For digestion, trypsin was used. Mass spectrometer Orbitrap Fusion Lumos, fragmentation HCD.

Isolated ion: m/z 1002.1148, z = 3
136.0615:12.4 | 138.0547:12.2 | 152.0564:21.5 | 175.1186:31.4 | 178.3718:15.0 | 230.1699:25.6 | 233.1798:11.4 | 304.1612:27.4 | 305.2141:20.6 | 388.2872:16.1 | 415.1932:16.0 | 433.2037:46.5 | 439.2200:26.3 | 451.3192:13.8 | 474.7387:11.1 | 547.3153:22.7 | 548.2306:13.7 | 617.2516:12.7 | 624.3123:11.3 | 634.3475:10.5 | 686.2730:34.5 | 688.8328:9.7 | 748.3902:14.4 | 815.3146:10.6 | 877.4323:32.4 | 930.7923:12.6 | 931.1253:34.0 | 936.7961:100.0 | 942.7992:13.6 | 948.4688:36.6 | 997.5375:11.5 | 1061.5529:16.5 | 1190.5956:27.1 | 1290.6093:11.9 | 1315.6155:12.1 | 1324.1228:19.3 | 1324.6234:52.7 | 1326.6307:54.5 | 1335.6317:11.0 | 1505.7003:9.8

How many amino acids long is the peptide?
20 residues long.

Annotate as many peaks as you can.
433.2037: y3
948.4688: b7
877.4323: b6
175.1186: y1
304.1612: y2
1190.5956: b9
547.3153: b3
305.2141: tag ion
1061.5529: b8
415.1932: y3-H2O
748.3902: b5
548.2306: y4
617.2516: y5-H3PO4
997.5375: b13^2
634.3475: b4

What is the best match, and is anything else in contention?
#1 [TMTpro]-GGQSNEALELEEK[TMTpro]ES[Phospho]S[Phospho]DEER (prob. 99%)

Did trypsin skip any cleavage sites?
1 altogether: after K13.

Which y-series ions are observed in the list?
y1, y2, y3 and y4.